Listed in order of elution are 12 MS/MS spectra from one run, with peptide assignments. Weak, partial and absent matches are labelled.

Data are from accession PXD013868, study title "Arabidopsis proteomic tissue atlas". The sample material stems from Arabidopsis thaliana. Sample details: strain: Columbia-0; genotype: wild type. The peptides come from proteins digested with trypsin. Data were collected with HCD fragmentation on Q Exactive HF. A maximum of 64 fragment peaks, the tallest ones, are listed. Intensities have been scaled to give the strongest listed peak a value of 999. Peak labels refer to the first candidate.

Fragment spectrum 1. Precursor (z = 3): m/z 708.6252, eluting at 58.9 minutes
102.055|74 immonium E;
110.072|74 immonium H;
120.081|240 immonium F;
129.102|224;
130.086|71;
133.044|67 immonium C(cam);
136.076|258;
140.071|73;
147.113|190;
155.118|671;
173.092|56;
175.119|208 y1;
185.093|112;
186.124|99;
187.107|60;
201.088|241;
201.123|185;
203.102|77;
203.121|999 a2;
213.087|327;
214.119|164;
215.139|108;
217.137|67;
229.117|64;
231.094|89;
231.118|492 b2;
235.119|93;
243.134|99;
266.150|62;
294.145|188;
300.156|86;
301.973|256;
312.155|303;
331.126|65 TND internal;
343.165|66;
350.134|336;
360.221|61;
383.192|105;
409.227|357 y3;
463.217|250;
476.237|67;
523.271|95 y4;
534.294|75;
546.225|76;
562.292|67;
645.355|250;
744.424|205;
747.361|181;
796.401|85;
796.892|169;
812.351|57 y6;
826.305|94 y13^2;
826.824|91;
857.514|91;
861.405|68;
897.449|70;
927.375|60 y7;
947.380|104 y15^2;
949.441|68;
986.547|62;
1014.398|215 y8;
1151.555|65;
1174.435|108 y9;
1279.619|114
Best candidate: VMLETNDFC[Carbamidomethyl]SDEC[Carbamidomethyl]NPHR
ID confidence: 0.99

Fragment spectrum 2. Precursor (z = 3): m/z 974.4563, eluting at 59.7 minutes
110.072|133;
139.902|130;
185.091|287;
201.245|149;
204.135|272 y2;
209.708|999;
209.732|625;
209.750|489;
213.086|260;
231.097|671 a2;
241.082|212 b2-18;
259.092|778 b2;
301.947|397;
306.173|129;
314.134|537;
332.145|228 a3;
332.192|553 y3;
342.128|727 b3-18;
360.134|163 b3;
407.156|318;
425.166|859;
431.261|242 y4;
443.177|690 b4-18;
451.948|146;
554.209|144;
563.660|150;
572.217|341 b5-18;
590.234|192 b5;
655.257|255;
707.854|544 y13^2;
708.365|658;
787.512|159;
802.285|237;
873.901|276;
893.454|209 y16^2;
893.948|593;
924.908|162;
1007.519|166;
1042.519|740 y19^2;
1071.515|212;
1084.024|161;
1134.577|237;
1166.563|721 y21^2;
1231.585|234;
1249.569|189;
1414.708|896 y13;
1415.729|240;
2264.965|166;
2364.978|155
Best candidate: EETTETM[Oxidation]AQVEELPEEGTKNEVVQGK
ID confidence: 0.90

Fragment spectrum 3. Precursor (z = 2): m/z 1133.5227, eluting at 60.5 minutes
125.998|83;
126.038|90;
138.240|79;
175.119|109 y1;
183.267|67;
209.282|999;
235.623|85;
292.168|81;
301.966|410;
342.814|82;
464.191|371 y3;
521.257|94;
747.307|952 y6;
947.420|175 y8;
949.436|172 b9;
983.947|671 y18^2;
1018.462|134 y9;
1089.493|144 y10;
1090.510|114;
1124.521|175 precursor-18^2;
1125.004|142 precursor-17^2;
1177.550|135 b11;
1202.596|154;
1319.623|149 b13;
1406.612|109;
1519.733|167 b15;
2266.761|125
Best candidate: IGEPGQTHEDLAASLPADEC[Carbamidomethyl]R
ID confidence: 0.90

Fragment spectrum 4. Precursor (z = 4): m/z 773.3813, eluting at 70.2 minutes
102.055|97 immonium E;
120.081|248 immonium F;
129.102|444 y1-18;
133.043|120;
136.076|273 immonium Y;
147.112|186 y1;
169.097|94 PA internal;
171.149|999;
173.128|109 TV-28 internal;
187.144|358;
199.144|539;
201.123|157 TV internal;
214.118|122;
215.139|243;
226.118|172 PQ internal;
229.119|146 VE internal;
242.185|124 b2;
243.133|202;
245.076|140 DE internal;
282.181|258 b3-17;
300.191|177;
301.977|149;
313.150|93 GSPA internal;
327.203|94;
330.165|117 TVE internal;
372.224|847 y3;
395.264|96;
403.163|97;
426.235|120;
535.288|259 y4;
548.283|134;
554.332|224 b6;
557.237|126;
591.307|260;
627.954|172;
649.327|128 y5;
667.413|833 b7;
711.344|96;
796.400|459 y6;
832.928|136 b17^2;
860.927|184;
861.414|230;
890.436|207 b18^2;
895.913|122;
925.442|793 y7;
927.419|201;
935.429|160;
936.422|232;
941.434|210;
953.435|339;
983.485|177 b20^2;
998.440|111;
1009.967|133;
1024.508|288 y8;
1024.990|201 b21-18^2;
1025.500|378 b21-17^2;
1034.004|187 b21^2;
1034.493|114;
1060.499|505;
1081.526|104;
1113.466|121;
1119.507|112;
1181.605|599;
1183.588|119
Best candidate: LKGSPAIPGDKDEDGLADEGTVEFNYPQK
ID confidence: 0.90

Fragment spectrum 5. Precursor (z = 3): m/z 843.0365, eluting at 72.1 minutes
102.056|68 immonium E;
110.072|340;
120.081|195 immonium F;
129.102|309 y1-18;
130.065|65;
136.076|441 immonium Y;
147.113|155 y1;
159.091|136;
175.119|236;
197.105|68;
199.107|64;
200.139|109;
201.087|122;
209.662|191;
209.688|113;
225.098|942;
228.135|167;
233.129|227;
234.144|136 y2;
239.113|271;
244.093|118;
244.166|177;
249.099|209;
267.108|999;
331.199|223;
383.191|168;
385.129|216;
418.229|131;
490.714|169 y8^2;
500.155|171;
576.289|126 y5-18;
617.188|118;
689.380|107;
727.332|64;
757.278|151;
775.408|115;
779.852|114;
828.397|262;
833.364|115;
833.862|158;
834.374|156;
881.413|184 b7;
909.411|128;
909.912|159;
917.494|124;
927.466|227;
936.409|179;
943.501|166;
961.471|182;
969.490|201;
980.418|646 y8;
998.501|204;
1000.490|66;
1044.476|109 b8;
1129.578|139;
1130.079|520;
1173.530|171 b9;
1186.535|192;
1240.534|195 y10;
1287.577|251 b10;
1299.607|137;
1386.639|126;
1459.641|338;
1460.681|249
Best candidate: FRTEEAFYENPYPEC[Carbamidomethyl]IC[Carbamidomethyl]SSK
ID confidence: 0.90
Apparently also in the isolation window: HEPTNEEVKSDEVIEVLSASPSK, 3+, precursor 842.09. Ions: b2 267.11, y3 331.20, y4 418.23, y7 689.38, y9 917.49, b8 936.41

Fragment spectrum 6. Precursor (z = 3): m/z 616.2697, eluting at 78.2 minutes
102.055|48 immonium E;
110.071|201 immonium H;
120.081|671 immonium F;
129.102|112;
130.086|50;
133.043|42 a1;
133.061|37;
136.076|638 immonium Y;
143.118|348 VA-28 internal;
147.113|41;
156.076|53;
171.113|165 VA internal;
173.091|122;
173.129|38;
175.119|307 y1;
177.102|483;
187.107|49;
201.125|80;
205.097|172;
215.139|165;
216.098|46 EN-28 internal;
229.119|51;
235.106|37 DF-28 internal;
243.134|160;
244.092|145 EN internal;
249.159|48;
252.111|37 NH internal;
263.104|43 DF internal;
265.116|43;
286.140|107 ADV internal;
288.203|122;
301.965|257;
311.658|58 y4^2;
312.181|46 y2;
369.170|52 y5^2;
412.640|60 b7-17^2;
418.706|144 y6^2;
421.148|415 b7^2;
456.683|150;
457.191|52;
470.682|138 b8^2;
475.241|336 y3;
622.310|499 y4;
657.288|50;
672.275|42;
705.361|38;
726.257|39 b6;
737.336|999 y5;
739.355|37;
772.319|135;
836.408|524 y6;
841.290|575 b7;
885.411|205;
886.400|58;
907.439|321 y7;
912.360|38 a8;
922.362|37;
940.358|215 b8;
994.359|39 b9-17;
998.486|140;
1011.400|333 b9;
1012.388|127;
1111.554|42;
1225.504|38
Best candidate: C[Carbamidomethyl]ENHNADVAVDFYHR
ID confidence: 0.99

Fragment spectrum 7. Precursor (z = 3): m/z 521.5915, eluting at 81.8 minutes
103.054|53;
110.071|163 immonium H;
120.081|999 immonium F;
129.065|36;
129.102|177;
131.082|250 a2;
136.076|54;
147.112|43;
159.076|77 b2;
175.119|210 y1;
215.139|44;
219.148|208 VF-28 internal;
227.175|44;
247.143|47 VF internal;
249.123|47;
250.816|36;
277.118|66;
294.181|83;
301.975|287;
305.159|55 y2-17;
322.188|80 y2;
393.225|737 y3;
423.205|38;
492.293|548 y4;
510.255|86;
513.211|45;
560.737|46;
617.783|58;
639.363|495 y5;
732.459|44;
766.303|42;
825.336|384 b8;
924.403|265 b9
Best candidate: SALGHDEDVFVAFR
ID confidence: 0.99

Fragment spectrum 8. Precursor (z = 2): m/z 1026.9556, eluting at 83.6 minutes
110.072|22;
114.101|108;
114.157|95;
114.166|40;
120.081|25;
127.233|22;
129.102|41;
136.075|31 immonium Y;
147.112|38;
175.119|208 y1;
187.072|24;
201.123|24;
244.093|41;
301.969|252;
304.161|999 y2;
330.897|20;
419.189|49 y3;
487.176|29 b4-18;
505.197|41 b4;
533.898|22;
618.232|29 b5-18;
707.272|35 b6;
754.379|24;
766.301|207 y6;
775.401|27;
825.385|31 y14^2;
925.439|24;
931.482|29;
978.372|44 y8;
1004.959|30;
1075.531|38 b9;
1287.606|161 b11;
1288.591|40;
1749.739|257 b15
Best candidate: [Gln->pyro-Glu]-QYETMAVLRPDMSEDER
ID confidence: 0.99

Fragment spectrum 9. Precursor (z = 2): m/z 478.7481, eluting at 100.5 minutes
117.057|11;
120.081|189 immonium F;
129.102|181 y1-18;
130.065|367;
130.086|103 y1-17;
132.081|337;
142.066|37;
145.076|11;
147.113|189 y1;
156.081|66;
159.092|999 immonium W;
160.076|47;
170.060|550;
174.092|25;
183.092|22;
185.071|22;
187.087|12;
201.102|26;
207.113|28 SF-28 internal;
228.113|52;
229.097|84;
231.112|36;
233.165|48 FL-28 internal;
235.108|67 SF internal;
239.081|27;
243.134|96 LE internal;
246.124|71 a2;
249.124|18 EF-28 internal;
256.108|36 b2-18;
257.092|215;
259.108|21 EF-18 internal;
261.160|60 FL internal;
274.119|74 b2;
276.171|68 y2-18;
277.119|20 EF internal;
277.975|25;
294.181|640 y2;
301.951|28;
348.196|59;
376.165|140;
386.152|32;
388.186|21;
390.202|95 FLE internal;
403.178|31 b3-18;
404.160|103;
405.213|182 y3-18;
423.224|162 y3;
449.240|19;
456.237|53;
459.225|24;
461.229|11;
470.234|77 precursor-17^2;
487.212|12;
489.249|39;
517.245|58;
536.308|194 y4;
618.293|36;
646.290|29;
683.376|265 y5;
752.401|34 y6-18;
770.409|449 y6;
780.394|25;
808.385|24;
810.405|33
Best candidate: WSFLEFK
ID confidence: 0.99

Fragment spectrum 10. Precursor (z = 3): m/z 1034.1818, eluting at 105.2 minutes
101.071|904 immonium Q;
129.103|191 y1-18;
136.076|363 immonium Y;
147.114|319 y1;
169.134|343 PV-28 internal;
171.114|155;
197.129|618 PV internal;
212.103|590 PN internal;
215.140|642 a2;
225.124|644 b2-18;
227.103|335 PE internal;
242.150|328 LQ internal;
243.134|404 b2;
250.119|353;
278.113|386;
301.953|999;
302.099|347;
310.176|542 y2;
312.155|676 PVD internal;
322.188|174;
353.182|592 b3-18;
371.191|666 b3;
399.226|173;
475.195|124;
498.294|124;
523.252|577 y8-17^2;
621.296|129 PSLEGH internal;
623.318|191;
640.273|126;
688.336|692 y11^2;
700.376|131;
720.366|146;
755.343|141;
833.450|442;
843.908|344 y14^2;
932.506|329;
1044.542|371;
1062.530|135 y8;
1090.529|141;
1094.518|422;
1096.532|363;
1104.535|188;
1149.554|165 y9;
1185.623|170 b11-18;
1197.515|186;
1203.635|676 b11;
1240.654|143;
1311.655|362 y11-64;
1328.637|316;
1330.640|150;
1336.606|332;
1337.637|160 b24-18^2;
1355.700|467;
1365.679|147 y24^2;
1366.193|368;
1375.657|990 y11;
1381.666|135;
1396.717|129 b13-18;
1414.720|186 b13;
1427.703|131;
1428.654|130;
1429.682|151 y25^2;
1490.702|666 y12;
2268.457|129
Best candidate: ELQPSLEGHVLPNPVDPESYMVM[Oxidation]LVYK
ID confidence: 0.50
Not ruled out: ELQPSLEGHVLPNPVDPESYM[Oxidation]VMLVYK - 0.40

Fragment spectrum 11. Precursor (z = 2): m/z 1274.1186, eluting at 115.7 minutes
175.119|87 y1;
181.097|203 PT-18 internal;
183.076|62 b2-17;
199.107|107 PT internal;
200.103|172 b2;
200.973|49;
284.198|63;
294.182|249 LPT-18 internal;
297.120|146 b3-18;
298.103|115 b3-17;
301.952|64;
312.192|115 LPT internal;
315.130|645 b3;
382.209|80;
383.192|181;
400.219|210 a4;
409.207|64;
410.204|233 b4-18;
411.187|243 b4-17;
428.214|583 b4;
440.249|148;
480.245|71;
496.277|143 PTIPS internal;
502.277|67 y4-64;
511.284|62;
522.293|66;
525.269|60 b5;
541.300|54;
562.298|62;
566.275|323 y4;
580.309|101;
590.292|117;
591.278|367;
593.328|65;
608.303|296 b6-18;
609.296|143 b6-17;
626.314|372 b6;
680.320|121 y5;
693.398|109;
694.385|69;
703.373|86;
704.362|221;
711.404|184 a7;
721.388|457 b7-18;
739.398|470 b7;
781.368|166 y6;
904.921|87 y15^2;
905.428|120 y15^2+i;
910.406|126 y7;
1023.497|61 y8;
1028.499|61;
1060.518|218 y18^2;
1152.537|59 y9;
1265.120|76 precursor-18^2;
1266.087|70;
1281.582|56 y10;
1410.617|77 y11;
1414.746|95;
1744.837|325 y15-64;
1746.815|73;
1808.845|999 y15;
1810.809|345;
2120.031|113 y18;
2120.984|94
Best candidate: QADLPTIPSTLEEELETNPFM[Oxidation]R
ID confidence: 0.99

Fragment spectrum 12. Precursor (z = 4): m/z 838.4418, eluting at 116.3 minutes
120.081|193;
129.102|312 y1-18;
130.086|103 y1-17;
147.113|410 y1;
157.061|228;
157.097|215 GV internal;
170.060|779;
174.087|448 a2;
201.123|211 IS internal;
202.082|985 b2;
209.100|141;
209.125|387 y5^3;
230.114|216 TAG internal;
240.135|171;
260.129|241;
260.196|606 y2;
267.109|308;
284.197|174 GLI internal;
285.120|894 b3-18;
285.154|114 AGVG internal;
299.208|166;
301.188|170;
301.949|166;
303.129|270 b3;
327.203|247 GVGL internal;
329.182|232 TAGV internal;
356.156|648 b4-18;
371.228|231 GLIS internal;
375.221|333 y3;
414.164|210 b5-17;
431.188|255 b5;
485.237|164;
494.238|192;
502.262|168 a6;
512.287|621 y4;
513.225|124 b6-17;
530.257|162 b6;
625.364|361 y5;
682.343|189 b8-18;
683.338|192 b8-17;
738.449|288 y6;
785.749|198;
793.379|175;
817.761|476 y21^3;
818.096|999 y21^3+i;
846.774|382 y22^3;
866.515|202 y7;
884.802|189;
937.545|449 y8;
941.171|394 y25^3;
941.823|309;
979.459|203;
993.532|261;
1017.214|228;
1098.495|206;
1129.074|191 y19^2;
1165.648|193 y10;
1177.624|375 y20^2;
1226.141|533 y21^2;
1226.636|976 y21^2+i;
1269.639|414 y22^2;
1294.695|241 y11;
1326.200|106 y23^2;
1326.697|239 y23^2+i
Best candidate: NSTAGVGLISPPPHHDIYSIEDLAQLIHDLK
ID confidence: 0.99